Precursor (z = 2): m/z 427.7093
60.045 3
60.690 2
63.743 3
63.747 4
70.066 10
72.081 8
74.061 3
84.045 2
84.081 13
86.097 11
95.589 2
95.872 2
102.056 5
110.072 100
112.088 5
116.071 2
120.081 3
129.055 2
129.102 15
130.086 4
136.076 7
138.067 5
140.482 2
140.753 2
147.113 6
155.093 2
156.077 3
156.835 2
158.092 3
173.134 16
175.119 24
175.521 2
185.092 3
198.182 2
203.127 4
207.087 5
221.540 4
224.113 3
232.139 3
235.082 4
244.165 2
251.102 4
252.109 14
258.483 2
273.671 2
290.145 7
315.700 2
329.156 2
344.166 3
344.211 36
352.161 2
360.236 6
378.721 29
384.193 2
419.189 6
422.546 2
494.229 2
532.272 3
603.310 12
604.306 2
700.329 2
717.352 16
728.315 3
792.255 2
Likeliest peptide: HNALEDR
ID confidence: confident
Modified residues: none | Formula: C34H55N13O13 | Theoretical neutral mass: 853.4042 Da | Precursor error: -0.2 ppm | Explained intensity: 47% | Backbone bonds with an ion: 6 of 6 | Measured neutral mass: 853.404 Da
Ions assigned:
84.045: imm E-H2O
86.097: imm L/I
102.056: imm E
110.072: imm H
112.088: imm R-NH3
158.092: y1-NH3
175.119: y1
224.113: a2
235.082: b2-NH3
252.109: b2
290.145: y2
419.189: y3
532.272: y4
603.310: y5
700.329: y6-NH3
717.352: y6

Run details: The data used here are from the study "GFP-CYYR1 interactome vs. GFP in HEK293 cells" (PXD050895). The sample originates from Homo sapiens. Sample conditions: strain: HEK293; material: cell lysate; extract: GFP-Trap affinity pull-down. The sample was digested using trypsin. Acquisition: HCD on Q Exactive HF-X.